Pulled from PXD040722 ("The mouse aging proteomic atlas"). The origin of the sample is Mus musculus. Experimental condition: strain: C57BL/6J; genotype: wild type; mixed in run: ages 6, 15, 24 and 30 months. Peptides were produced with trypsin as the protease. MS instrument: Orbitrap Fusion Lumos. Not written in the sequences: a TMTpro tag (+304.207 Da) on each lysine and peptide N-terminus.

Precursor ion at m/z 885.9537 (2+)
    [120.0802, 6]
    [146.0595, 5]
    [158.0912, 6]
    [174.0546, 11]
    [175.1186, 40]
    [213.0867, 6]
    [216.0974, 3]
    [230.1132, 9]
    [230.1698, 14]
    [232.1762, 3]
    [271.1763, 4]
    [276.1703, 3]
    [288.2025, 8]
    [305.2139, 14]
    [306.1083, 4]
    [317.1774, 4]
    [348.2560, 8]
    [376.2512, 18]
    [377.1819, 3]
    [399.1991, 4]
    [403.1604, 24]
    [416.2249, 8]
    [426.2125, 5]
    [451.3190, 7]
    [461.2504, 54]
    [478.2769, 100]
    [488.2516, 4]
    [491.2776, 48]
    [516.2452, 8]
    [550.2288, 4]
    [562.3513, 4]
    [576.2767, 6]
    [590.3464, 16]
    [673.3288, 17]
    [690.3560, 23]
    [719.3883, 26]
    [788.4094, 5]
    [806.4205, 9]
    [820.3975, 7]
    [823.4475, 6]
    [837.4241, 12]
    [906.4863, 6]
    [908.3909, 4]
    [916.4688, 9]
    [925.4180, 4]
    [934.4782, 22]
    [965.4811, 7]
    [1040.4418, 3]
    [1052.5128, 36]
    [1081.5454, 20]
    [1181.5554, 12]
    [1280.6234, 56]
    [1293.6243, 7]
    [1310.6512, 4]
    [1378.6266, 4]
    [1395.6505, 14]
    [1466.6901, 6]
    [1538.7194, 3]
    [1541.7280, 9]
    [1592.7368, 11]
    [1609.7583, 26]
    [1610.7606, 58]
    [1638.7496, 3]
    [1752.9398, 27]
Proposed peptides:
1. ADVESQFPDW[Trp->Kynurenin]IR, 0.90
PTMs: oxidation to kynurenine on W10; Chemical formula: C73[13C]7H120N18[15N]2O25; Precursor mass error: +1.1 ppm; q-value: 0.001; Residues whose order the peaks leave open: P8-D9
Peak labels: imm. F = 120.0802; y_1-NH3 = 158.0912; y_1 = 175.1186; internal PD = 213.0867; internal SQ = 216.0974; y_2-NH3 = 271.1763; y_2 = 288.2025; cleaved tag = 305.2139; internal DW[Trp->Kynurenin] = 306.1083; a_1 = 348.2560; b_1 = 376.2512; internal PDW[Trp->Kynurenin] = 403.1604; y_3-NH3 = 461.2504; y_3 = 478.2769; b_2 = 491.2776; internal PDW[Trp->Kynurenin]I = 516.2452; internal FPDW[Trp->Kynurenin] = 550.2288; a_3 = 562.3513; y_4-NH3 = 576.2767; b_3 = 590.3464; y_5-NH3 = 673.3288; y_5 = 690.3560; b_4 = 719.3883; b_5-H2O = 788.4094; b_5 = 806.4205; y_6-NH3 = 820.3975; y_6 = 837.4241; a_6 = 906.4863; b_6-H2O = 916.4688; b_6 = 934.4782; y_7 = 965.4811; y_8 = 1052.5128; b_7 = 1081.5454; y_9 = 1181.5554; y_10 = 1280.6234; b_9 = 1293.6243; y_11-NH3 = 1378.6266; y_11 = 1395.6505